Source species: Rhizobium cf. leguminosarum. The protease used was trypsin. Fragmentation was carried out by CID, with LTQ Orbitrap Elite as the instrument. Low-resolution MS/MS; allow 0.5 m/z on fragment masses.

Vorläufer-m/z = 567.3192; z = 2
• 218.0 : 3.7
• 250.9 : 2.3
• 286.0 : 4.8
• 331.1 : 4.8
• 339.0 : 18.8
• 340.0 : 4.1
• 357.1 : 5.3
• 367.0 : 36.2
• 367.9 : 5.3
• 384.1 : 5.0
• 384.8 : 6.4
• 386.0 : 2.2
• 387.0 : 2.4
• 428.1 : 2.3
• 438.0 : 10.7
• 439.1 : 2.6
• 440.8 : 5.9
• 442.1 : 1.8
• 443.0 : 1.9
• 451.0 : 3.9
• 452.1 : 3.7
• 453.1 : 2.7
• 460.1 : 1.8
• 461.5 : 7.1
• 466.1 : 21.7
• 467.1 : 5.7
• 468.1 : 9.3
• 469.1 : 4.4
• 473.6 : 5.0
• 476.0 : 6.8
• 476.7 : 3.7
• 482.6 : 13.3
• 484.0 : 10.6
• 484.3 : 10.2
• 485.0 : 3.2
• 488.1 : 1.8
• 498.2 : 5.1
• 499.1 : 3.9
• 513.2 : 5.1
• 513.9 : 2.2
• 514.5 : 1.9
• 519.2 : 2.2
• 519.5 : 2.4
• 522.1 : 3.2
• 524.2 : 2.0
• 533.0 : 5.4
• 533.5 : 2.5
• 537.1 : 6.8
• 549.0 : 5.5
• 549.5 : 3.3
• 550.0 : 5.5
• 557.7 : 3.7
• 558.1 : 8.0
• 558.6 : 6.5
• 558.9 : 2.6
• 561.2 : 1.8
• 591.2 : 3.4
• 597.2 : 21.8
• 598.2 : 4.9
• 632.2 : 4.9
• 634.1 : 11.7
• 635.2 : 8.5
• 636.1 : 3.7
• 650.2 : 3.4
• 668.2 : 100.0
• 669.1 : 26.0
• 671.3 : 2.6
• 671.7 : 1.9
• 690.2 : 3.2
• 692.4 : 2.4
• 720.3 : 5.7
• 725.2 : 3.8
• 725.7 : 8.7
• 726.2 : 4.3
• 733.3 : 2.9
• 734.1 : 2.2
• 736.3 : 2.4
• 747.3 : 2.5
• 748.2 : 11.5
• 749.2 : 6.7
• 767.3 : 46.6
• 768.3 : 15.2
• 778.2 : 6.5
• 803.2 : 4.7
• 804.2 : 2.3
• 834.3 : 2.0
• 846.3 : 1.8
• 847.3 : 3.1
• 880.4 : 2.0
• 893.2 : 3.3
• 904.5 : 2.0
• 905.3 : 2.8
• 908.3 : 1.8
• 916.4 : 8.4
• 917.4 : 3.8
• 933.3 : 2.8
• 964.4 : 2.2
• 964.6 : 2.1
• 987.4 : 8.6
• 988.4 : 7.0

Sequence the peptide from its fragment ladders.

The 2+ precursor ion, m/z 567.3192, has neutral mass 1132.624 Da.

In the y series, reading runs from the C-terminus and begins at water plus a proton (19.018):
y2 218.0: +199.0 = a gap that fits A + K/Q (order open)
y3 331.1: +113.1 = L/I
y4 468.1: +137.0 = H
y5 597.2: +129.1 = E
y6 668.2: +71.0 = A
y7 767.3: +99.1 = V
From the final y ion to the whole peptide (MH+): 366.3 = a stretch of undetermined residues

b-ion series, N-terminus onward, starting at 1.007 (a proton):
b(n) 367.0: +366.0 = a stretch of undetermined residues
b(n) 466.1: +99.1 = V
b(n) 537.1: +71.0 = A
b(n) 803.2: +266.1 = a gap that fits E + H (order open)
b(n) 916.4: +113.2 = L/I
b(n) 987.4: +71.0 = A
The last b ion falls 128.2 short of MH+ minus water, which corresponds to K/Q

These steps get as far as {366.0}VAEHLA(K/Q), leaving the gaps open. Read L as L or I.

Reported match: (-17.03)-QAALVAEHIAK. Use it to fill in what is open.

366.0 Da is (-17.03)-QAAL, whose residues add up to 366.190.
Peptide mass: 1132.624 Da (calculated).

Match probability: 99%
Fragment ions:
218.0: y2
331.1: y3
339.0: a4
367.0: b4
367.9: b4 M+1
466.1: b5
467.1: b5 M+1
468.1: y4
519.2: b6-H2O
537.1: b6
597.2: y5
598.2: y5 M+1
650.2: y6-H2O
668.2: y6
669.1: y6 M+1
767.3: y7
768.3: y7 M+1
803.2: b8
804.2: b8 M+1
916.4: b9
917.4: b9 M+1
987.4: b10